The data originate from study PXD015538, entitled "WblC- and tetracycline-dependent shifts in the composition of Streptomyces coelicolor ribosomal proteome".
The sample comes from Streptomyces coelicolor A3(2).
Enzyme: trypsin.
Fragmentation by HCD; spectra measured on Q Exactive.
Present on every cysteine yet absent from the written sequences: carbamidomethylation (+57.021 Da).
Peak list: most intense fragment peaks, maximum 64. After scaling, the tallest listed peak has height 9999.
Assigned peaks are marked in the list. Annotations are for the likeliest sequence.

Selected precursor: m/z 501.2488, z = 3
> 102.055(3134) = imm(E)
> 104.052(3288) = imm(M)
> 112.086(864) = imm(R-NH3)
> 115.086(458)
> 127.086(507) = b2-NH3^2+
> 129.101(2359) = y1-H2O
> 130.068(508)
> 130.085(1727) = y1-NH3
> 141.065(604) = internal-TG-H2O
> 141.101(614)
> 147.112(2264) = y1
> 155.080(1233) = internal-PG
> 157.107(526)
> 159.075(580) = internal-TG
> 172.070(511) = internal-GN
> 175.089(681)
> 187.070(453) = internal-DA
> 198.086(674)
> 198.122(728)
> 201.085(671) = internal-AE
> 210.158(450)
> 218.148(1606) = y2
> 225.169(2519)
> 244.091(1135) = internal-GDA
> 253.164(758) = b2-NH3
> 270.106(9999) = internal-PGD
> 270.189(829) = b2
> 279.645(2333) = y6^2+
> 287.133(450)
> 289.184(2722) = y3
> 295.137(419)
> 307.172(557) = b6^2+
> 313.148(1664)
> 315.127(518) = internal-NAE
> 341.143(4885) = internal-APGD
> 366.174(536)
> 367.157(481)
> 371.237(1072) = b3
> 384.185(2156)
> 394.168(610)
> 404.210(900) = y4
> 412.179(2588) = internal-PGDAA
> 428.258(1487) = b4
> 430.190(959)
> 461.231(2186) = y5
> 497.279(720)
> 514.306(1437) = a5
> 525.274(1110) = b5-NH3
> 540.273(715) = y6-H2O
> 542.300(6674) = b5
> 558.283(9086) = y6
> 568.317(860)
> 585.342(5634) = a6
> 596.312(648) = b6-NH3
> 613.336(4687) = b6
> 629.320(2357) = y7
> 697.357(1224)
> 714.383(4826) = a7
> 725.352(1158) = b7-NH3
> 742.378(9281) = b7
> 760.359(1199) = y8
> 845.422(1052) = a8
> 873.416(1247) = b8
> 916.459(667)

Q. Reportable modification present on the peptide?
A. No, none to report.

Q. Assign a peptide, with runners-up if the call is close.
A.
  RLTGNAEMAPGDAAK, firm